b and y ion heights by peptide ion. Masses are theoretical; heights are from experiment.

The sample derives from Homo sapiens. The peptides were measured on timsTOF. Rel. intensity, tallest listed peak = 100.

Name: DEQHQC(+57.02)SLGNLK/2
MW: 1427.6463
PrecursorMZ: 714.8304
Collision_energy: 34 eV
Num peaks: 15
260.197 42 y2
373.135 90 b3
374.240 64 y3
431.261 87 y4
510.194 69 b4
638.253 82 b5
791.408 65 y7
798.284 76 b6
919.467 26 y8
998.400 49 b8
1055.421 54 b9
1056.526 74 y9
1169.464 100 b10
1282.548 88 b11
1313.627 45 y11

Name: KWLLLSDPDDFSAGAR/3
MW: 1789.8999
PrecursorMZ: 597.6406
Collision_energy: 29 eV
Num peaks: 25
303.178 44 y3
304.661 35 y6++
374.215 75 y4
428.266 33 b3
461.247 50 y5
468.215 100 y9++
525.728 38 y10++
541.350 34 b4
569.244 38 y11++
592.303 47 b10++
608.315 46 y6
654.434 41 b5
709.354 64 b12++
723.342 17 y7
738.870 31 y14++
741.466 58 b6
744.872 35 b13++
838.369 19 y8
856.493 21 b7
935.422 26 y9
953.545 21 b8
1050.449 22 y10
1068.572 31 b9
1137.481 13 y11
1183.599 33 b10

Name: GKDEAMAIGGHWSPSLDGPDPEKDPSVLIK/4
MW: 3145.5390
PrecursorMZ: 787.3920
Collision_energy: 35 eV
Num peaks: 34
260.197 44 y2
301.151 48 b3
430.193 100 b4
534.251 54 b11++
563.329 65 y10++
627.290 31 b12++
632.271 41 b6
656.434 36 y6
670.806 77 b13++
697.880 48 y13++
703.308 46 b7
719.333 40 b14++
755.393 30 y14++
762.849 73 b15++
771.461 22 y7
816.392 31 b8
819.391 54 b16++
855.451 25 y16++
876.904 48 b17++
899.556 15 y8
903.978 23 y17++
930.435 26 b10
947.494 71 y18++
1011.455 31 b20++
1040.533 49 y19++
1067.494 49 b11
1125.651 17 y10
1137.574 33 y21++
1222.626 31 y23++
1240.678 17 y11
1253.573 33 b12
1340.605 22 b13
1394.753 30 y13
1444.182 50 b28++

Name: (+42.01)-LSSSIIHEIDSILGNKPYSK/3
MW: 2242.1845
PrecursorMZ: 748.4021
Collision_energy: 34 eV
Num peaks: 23
417.198 54 b4
453.756 51 y8++
455.237 83 b8++
494.261 56 y4
530.282 35 b5
569.293 69 b10++
612.809 75 b11++
622.356 22 y5
667.869 42 y12++
669.351 83 b12++
732.391 74 y13++
780.425 99 b7
793.420 65 y7
800.920 33 y14++
857.462 42 y15++
906.504 37 y8
914.004 58 y16++
923.999 35 b17++
957.520 100 y17++
1001.036 64 y18++
1005.531 56 b18++
1044.552 46 y19++
1224.611 31 b11

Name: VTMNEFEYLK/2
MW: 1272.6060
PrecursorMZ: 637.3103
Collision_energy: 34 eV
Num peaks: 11
260.197 38 y2
423.260 26 y3
446.207 35 b4
552.303 46 y4
575.249 97 b5
699.371 32 y5
828.414 77 y6
851.360 51 b7
942.457 98 y7
1073.497 100 y8
1174.545 54 y9

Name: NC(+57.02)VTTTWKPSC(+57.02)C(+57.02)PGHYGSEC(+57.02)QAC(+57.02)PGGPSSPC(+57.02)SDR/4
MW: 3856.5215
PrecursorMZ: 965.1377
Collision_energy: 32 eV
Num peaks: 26
275.081 12 b2
317.634 17 y5++
361.150 32 y6++
374.149 16 b3
453.193 49 y8++
475.197 16 b4
481.703 39 y9++
558.741 100 y11++
634.261 26 y5
638.756 27 y12++
674.274 33 y13++
721.293 11 y6
808.325 11 y7
818.319 21 y15++
863.372 27 b7
905.378 41 y8
962.400 15 y9
1047.435 30 b18++
1116.474 15 y11
1191.972 29 b20++
1256.001 19 b21++
1276.505 15 y12
1291.519 16 b22++
1371.535 22 b23++
1448.572 18 b25++
1477.083 15 b26++

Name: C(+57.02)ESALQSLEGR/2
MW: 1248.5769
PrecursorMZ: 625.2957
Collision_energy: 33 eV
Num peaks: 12
290.081 74 b2
361.183 37 y3
377.113 22 b3
448.150 26 b4
561.234 18 b5
561.299 100 y5
689.292 26 b6
689.358 63 y6
802.442 37 y7
960.511 58 y9
1075.472 38 b10
1089.553 31 y10

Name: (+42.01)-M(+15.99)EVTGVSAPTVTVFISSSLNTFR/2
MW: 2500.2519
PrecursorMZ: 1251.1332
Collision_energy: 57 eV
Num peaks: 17
319.096 36 b2
418.164 74 b3
423.235 70 y3
519.212 57 b4
537.278 64 y4
576.233 98 b5
650.362 83 y5
675.302 76 b6
737.394 93 y6
762.334 36 b7
824.426 36 y7
833.371 62 b8
911.458 100 y8
1130.540 29 b11
1171.611 76 y10
1371.727 35 y12
1668.896 49 y15

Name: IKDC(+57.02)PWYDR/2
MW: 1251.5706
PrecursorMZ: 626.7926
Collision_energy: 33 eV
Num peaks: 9
357.213 58 b3
453.209 44 y3
517.244 85 b4
639.289 31 y4
736.341 51 y5
800.376 40 b6
896.372 65 y6
1011.399 100 y7
1139.494 23 y8